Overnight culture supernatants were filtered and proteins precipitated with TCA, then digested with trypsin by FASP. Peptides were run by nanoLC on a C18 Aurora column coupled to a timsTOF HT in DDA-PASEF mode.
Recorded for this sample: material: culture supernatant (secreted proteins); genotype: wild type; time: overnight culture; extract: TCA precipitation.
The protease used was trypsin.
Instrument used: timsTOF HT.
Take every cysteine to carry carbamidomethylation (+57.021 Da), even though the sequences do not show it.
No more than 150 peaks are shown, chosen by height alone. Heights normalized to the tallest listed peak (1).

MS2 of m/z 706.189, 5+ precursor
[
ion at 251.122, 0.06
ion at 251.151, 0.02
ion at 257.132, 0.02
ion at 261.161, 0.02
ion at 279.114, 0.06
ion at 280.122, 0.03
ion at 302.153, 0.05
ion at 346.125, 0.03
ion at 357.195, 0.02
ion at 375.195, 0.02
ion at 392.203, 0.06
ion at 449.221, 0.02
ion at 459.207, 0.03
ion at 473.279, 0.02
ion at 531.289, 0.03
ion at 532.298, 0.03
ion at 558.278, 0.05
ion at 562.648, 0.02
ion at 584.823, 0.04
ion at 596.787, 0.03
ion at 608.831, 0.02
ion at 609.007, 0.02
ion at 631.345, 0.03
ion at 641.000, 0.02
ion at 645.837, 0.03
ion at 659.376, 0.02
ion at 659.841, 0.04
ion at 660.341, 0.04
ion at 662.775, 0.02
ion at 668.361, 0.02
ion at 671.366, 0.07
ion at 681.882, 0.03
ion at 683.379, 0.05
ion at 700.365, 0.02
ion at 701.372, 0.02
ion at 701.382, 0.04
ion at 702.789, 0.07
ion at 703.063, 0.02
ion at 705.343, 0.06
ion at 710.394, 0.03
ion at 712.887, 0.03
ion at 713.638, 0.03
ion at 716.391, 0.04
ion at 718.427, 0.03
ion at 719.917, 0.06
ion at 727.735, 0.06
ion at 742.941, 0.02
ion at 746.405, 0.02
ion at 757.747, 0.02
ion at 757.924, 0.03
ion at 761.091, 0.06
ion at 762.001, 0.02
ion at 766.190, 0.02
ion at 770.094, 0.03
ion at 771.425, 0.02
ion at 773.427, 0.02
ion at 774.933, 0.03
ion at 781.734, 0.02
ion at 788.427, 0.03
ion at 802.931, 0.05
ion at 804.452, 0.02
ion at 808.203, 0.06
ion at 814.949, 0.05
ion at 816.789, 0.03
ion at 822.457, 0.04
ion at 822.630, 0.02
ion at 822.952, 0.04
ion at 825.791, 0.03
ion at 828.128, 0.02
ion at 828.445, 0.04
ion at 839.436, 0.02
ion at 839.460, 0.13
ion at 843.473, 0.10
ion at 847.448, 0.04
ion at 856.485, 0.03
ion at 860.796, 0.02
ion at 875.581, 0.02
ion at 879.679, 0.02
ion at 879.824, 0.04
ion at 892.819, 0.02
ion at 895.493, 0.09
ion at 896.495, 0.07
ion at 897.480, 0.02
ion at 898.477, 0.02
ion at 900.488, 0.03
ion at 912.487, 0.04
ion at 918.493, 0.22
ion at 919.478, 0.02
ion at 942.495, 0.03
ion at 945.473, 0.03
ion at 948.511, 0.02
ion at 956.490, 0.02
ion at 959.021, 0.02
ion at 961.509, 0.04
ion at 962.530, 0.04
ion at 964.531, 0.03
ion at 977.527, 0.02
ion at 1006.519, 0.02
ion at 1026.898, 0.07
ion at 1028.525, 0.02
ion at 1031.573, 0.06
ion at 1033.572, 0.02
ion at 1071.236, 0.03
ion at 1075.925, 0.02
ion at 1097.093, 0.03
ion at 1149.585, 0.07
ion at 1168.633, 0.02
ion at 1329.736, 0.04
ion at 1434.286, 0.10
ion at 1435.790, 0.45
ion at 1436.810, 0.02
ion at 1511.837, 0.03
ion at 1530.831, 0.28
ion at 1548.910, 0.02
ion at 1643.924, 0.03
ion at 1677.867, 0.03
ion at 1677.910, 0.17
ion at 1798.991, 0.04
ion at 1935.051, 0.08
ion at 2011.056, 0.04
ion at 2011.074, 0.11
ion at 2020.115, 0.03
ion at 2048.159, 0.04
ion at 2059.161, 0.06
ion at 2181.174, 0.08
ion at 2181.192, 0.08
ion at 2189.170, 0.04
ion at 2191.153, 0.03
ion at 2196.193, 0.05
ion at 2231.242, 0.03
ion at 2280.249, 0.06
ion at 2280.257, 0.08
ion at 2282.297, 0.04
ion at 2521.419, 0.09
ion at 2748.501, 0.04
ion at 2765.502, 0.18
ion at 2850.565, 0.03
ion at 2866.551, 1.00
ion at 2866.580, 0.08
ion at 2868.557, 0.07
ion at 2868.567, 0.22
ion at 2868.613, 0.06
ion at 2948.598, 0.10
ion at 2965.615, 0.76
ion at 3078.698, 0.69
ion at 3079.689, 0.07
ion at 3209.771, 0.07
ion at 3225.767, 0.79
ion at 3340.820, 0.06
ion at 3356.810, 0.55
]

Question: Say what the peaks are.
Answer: 251.12 = int. MF-CO; 251.15 = int. HI; 261.16 = int. FL; 279.11 = int. MF; 302.15 = b3; 346.13 = int. TED; 392.20 = int. LMF; 449.22 = b4; 459.21 = int. TEDL; 473.28 = y4-H2O; 562.65 = y15^3+; 584.82 = y10^2+; 701.38 = y6-NH3; 702.79 = p-NH3^5+; 727.74 = y20^3+; 774.93 = y14^2+; 843.47 = y15^2+; 847.45 = y7; 900.49 = y8-H2O; 912.49 = b17-H2O^2+; 918.49 = y8; 962.53 = y17^2+; 1026.90 = y28^3+; 1031.57 = y9; 1075.93 = y29^3+; 1168.63 = y10; 1435.79 = y13; 1530.83 = y28-H2O^2+; 2011.07 = y18; 2181.17 = y20; 2189.17 = b20; 2280.25 = y21; 2521.42 = y23; 2748.50 = y25-NH3; 2765.50 = y25; 2866.55 = y26; 2948.60 = y27-NH3; 2965.62 = y27; 3078.70 = y28; 3079.69 = y28 iso1; 3225.77 = y29; 3356.81 = y30

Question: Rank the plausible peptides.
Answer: GLMFLVTEDLKVAVSTHHIPVAHIAENISKEK
Match probability: 99%

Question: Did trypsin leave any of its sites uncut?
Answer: After K11 and K30; 2 in total.

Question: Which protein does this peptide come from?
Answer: 4-hydroxythreonine-4-phosphate dehydrogenase PdxA (pdxA, A0A3M7TJ93), residues 152 to 183.

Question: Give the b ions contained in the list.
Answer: b3, b4 and b20.

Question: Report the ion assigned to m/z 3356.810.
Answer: The m/z 3356.810 peak is y30, meaning the last 30 residues (MFLVTEDLKVAVSTHHIPVAHIAENISKEK), charge 1+.